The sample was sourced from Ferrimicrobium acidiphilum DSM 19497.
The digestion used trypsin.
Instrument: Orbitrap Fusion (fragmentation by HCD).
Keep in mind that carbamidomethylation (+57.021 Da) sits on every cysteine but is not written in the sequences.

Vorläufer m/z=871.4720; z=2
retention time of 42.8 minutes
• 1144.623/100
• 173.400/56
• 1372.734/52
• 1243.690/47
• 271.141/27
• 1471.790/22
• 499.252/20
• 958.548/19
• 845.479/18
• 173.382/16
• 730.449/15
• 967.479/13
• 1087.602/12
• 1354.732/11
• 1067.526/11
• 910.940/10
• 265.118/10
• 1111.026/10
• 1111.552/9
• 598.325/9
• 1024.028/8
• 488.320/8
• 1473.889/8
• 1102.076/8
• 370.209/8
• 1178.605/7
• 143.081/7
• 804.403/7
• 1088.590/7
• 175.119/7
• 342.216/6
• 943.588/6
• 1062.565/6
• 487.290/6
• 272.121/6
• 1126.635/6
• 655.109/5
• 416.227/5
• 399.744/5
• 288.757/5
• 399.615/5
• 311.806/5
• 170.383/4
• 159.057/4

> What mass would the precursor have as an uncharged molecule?
It is 1740.929 Da, since (m/z − 1.00728) × 2 gives that value.

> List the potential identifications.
{"AAQVQ[+0.9840]VGELDIESLLR": 0.99}

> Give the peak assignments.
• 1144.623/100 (y10)
• 173.400/56 (unassigned)
• 1372.734/52 (y12)
• 1243.690/47 (y11)
• 271.141/27 (b3)
• 1471.790/22 (y13)
• 499.252/20 (b5)
• 958.548/19 (unassigned)
• 845.479/18 (y7)
• 173.382/16 (unassigned)
• 730.449/15 (y6)
• 967.479/13 (unassigned)
• 1087.602/12 (y9)
• 1354.732/11 (y12-H2O)
• 1067.526/11 (unassigned)
• 910.940/10 (unassigned)
• 265.118/10 (unassigned)
• 1111.026/10 (unassigned)
• 1111.552/9 (unassigned)
• 598.325/9 (b6)
• 1024.028/8 (unassigned)
• 488.320/8 (y4)
• 1473.889/8 (unassigned)
• 1102.076/8 (unassigned)
• 370.209/8 (b4)
• 1178.605/7 (unassigned)
• 143.081/7 (b2)
• 804.403/7 (unassigned)
• 1088.590/7 (unassigned)
• 175.119/7 (y1)
• 342.216/6 (a4)
• 943.588/6 (unassigned)
• 1062.565/6 (unassigned)
• 487.290/6 (unassigned)
• 272.121/6 (unassigned)
• 1126.635/6 (unassigned)
• 655.109/5 (unassigned)
• 416.227/5 (unassigned)
• 399.744/5 (unassigned)
• 288.757/5 (unassigned)
• 399.615/5 (unassigned)
• 311.806/5 (unassigned)
• 170.383/4 (unassigned)
• 159.057/4 (unassigned)

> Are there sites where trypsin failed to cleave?
Missed cleavages: none.